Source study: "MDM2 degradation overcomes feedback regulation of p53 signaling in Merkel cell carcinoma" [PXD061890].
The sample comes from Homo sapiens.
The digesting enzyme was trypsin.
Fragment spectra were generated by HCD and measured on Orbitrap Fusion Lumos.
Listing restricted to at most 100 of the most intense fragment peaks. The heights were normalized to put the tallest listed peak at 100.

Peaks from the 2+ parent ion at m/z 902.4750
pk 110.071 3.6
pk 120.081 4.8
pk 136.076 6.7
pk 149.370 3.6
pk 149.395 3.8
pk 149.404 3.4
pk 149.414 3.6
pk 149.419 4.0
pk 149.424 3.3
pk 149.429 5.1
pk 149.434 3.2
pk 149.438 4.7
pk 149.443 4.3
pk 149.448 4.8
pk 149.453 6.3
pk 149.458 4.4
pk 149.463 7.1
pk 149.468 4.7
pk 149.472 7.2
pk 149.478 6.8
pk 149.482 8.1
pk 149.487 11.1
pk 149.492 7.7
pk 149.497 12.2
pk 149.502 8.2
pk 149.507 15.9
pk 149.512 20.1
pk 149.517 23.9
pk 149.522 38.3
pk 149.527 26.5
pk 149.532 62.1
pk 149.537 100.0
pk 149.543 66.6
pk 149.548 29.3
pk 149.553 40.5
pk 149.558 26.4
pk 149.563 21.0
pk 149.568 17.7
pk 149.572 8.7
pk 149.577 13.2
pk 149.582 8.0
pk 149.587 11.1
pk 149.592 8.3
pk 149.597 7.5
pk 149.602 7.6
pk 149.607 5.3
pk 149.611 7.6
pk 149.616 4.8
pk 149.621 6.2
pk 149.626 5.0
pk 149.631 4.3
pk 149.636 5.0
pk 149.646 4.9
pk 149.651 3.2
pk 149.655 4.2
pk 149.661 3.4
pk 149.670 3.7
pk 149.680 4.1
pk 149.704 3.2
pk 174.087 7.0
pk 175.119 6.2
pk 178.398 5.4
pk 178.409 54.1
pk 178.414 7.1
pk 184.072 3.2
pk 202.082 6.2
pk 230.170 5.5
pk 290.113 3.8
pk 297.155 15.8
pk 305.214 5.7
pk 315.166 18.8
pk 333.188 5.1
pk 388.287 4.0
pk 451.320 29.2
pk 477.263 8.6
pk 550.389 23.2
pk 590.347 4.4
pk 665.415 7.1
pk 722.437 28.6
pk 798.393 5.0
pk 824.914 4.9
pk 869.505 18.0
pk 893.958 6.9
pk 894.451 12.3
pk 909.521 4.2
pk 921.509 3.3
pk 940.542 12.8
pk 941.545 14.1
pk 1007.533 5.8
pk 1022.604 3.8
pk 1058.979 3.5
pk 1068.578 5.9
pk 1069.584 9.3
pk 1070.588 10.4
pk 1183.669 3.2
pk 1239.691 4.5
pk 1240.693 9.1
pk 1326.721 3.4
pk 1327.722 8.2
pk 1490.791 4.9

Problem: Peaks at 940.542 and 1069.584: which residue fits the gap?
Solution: Here the gap is 129.042, a match for glutamate (E) with its residue mass of 129.043.

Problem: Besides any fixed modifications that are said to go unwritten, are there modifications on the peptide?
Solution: Yes. The peptide carries the following: a TMTpro tag on K14.

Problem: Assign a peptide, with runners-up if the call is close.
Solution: NSIYSGLEAFGDVK[TMTpro]
ID confidence: 99%

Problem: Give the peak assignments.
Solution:
- 451.320: y1
- 550.389: y2
- 665.415: y3
- 722.437: y4
- 869.505: y5
- 940.542: y6
- 1069.584: y7
- 1239.691: y9
- 1326.721: y10
- 202.082: b2
- 315.166: b3
- 184.072: b2-H2O
- 297.155: b3-H2O
- 174.087: a2
- 893.958: p-NH3^2+
- 120.081: imm. F
- 136.076: imm. Y
- 305.214: whole tag
- 941.545: y6 13C
- 1070.588: y7 13C

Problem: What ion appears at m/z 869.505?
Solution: The identity of the m/z 869.505 peak is y5: the last 5 residues (FGDVK), charge 1+.

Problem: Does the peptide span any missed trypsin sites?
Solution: Missed cleavages: none.

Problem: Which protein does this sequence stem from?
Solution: Hydroxymethylglutaryl-CoA synthase, cytoplasmic (HMGCS1, Q01581), residues 292 to 305.

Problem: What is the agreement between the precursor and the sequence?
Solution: The theoretical value, m/z 902.4760, yields a relative error of -1.1 ppm.